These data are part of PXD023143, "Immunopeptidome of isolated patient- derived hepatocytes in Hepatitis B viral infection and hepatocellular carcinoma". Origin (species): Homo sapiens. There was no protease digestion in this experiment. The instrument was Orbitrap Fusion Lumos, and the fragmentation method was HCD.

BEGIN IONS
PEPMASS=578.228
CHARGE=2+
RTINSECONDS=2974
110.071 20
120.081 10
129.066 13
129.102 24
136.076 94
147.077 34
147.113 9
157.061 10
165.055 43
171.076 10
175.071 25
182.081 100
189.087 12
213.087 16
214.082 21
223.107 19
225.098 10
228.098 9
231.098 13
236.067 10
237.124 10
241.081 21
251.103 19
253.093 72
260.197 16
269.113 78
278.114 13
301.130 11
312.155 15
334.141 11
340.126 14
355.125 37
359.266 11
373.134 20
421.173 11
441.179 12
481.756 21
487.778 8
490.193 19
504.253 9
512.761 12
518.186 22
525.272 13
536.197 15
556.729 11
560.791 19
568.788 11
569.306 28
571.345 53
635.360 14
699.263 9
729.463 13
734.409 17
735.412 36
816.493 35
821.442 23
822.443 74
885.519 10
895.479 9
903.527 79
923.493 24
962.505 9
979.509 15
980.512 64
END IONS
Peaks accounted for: {"136.076": "imm(Y)", "182.081": "y1", "231.098": "a2", "241.081": "b2-18", "251.103": "y2-18", "269.113": "y2", "355.125": "b3-18", "373.134": "b3", "441.179": "internal NYY", "518.186": "b4-18", "536.197": "b4", "699.263": "b5"}
Candidate: EENYYSTSY
Probability: 99%
Modified residues: none
Bond coverage: 5 of 8
Source protein: Rho GTPase-activating protein 12 (ARHGAP12, Q8IWW6)
Precursor neutral mass: 1154.441 Da
Order not shown by the fragments: E1-N3, S6-T7
Probable co-eluting peptide: DHSSTVLQRL (2+, m/z 578.31): b2 253.093, b3 340.126, y6 729.463, y7 816.493, y8 903.527